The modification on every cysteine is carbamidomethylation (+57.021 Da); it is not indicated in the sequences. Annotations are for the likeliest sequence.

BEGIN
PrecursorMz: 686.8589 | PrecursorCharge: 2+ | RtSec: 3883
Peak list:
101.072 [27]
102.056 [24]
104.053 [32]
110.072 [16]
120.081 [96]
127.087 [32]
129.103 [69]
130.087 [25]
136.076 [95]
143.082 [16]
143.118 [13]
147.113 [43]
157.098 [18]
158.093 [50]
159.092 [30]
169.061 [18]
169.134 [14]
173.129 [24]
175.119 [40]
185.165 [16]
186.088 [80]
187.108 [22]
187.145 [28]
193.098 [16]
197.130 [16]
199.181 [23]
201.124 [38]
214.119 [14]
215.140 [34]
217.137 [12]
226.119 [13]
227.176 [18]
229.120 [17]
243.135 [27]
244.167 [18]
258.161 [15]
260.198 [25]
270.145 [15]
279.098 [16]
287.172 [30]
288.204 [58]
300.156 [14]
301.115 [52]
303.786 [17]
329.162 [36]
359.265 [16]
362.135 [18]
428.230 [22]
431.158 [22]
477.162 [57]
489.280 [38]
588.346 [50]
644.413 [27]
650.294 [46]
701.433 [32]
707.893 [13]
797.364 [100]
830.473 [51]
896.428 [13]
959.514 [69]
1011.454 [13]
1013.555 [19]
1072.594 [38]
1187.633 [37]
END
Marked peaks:
175.119	y1
288.204	y2
489.280	y4
588.346	y5
701.433	y6
830.473	y7
959.514	y8
1072.594	y9
1187.633	y10
186.088	b2
301.115	b3
169.061	b2-NH3
158.093	a2
300.156	int. ADL
102.056	immonium E
Top candidate: NADLEEIVSNLR 0.99
Modified residues: none; Molecular formula: C57H97N17O22; Calculated mass: 1371.6994 Da; Precursor neutral mass: 1371.703 Da

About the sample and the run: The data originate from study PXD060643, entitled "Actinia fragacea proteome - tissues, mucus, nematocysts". The analysed material came from Actinia fragacea. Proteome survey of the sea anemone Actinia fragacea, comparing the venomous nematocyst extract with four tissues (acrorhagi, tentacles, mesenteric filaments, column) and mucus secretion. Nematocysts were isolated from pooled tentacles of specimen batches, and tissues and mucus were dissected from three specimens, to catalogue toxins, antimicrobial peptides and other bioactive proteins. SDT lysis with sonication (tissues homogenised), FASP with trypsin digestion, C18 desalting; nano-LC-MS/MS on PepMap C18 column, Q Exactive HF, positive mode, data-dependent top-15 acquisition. Experimental condition: extract: SDT buffer protein extract, trypsin digest. The digesting enzyme was trypsin. Tandem mass spectra were obtained on Q Exactive HF by means of HCD fragmentation.